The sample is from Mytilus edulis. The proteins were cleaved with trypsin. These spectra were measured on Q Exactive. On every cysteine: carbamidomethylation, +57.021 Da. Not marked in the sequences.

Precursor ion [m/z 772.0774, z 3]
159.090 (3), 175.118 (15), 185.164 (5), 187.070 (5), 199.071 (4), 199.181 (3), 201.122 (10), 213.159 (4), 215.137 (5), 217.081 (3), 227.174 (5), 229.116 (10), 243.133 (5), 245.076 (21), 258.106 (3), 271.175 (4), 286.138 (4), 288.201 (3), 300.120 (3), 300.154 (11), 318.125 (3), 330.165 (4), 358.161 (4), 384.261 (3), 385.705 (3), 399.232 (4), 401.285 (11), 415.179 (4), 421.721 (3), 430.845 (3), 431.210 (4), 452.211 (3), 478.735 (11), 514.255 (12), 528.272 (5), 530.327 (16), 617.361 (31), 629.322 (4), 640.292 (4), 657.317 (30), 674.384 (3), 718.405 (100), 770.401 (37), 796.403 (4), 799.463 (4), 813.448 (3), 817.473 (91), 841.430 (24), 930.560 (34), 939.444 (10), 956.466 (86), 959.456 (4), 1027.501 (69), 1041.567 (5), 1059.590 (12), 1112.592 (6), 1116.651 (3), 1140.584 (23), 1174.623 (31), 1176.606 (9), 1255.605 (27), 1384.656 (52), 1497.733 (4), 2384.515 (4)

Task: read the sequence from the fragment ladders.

The precursor has m/z 772.0774 and charge 3+, which gives a neutral mass of 2313.210 Da.

y ions in order from the C-terminus, measured from water plus a proton (19.018):
y1 175.118: +156.100 = R
y2 288.201: +113.083 = L/I
y3 401.285: +113.084 = L/I
y4 530.327: +129.042 = E
y5 617.361: +87.034 = S
y6 718.405: +101.044 = T
y7 817.473: +99.068 = V
y8 930.560: +113.087 = L/I
y9 1059.590: +129.030 = E
y10 1174.623: +115.033 = D
Subtract the last y ion from the whole peptide (MH+): 1139.59 = a gap, not read here

b ladder as read from the N-terminus, with a proton (1.007) as the base:
b 399.232: +398.225 = a gap, not read here
b 528.272: +129.040 = E
b 657.317: +129.045 = E
b 770.401: +113.084 = L/I
b 841.430: +71.029 = A
b 956.466: +115.036 = D
b 1027.501: +71.035 = A
b 1140.584: +113.083 = L/I
b 1255.605: +115.021 = D
b 1384.656: +129.051 = E
b 1497.733: +113.077 = L/I

What the steps support is (398.225 Da)EELADALDELVTSELLR; they leave the rest open. L = Leu or Ile.

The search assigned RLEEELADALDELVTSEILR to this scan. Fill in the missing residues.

RLE weighs 398.228, for the gap of 398.225.
The whole peptide comes to 2313.206 Da, against 2313.210 measured.

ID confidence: 99%
Ions assigned:
  718.41 y6+
  817.47 y7+
  956.47 b8+
  1027.50 b9+
  1384.66 b12+
  770.40 b6+
  930.56 y8+
  1174.62 y10+
  617.36 y5+
  657.32 b5+
  1255.61 b11+
  841.43 b7+
  1140.58 b10+
  245.08 DE internal
  530.33 y4+
  175.12 y1+
  1059.59 y9+
  514.26 b9++
  401.29 y3+
  478.74 b8++
  300.15 LAD internal
  201.12 VT internal
  229.12 LD internal
  939.44 b8-NH3+
  1112.59 a10+
  185.16 LV-CO internal
  215.14 LE-CO internal
  528.27 b4+
  243.13 LE internal
  187.07 AD internal
  227.17 IL internal
  799.46 y7-H2O+
  271.18 y2-NH3+
  629.32 a5+
  399.23 b3+
  640.29 b5-NH3+
  1497.73 b13+
  431.21 TSEI internal
  330.17 SEI internal
  199.07 SE-H2O internal
  415.18 DALD internal
  358.16 LDE internal
  213.16 LV internal
  258.11 ADA internal
  300.12 TSE-H2O internal
  385.71 b6++
  217.08 SE internal
  288.20 y2+
  199.18 IL-CO internal
  318.13 TSE internal
  384.26 y3-NH3+